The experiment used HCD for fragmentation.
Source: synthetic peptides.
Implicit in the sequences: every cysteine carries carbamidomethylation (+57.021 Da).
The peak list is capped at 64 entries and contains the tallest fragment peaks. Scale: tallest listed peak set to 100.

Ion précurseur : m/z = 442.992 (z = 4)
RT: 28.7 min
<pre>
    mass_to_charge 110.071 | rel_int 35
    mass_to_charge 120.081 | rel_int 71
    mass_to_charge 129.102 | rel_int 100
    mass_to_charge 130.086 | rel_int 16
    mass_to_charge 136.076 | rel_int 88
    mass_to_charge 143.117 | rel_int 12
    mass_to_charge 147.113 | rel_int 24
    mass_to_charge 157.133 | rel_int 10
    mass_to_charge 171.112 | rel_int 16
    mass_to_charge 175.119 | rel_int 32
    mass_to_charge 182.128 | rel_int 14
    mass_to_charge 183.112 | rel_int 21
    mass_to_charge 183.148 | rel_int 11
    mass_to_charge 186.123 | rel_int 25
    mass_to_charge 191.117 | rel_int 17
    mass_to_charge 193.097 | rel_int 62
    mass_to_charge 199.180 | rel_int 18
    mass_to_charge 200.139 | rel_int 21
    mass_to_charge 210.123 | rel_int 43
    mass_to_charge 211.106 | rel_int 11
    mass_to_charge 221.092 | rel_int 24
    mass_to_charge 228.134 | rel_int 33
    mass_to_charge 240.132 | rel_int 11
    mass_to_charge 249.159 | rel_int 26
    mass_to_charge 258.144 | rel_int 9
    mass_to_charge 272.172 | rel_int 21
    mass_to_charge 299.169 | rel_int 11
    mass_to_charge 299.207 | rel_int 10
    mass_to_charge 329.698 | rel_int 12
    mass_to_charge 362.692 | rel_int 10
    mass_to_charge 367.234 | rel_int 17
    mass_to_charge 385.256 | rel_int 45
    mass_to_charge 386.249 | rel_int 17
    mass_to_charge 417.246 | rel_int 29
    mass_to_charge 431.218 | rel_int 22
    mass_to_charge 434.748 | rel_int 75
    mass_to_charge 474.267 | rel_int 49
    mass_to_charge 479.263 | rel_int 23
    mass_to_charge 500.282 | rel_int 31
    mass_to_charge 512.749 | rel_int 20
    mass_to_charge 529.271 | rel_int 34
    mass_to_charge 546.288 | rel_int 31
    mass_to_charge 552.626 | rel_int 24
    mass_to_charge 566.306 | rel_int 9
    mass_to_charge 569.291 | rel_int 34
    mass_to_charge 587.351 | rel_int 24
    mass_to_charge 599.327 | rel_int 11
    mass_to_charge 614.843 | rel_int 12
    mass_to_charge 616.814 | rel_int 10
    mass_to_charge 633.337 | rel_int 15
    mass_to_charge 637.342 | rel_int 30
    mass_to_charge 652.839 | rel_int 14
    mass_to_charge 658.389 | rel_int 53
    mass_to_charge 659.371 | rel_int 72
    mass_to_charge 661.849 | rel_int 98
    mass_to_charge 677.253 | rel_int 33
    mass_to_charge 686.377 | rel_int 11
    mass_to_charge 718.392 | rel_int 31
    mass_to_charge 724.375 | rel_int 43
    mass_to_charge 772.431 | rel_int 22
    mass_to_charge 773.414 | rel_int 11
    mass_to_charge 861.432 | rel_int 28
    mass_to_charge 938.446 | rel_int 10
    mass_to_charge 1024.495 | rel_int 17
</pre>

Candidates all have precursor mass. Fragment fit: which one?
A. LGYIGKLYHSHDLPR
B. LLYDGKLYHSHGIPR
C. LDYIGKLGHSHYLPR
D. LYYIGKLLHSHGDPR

Result: A, LGYIGKLYHSHDLPR. Matched b and y fragment ions: 18 for A, 4 for B, 5 for C and 3 for D.

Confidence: 99%
Explained peaks: {"661.849": "y11++", "136.076": "imm Y", "385.256": "y3", "724.375": "y6", "110.071": "imm H", "569.291": "y9++", "175.119": "y1", "718.392": "y12++", "500.282": "y4", "637.342": "y5", "861.432": "y7", "552.626": "y14+++", "479.263": "y12+++", "431.218": "y7++", "272.172": "y2", "512.749": "y8++", "1024.495": "y8", "171.112": "b2", "633.337": "y10++", "652.839": "y11-H2O++", "143.117": "a2", "362.692": "y6++", "299.207": "IGK internal"}